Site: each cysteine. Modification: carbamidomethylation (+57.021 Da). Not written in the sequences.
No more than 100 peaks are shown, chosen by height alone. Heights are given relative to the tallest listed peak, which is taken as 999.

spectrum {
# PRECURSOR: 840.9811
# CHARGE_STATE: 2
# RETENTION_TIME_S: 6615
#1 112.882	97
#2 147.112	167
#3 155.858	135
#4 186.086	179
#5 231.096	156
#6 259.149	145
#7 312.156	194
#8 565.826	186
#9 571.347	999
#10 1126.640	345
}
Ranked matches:
* QIAELLNAGSLPVDLK | 0.60
* something unlisted | 0.40
Marked peaks: 147.112 y1 | 571.347 y5 | 1126.640 y11 | 186.086 internal NA | 312.156 internal PVD

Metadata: organism=Staphylococcus aureus. The study asks how Staphylococcus aureus maintains population fitness in stationary phase after growth with excess glucose, proposing that acetate-induced protein damage triggers ClpXP-dependent cell death by degrading antioxidant capacity. Proteomes of a clpP mutant and wild type were compared in stationary phase, with three biological replicates per group. Protease used: trypsin. Tandem mass spectra were obtained on Orbitrap Fusion Lumos.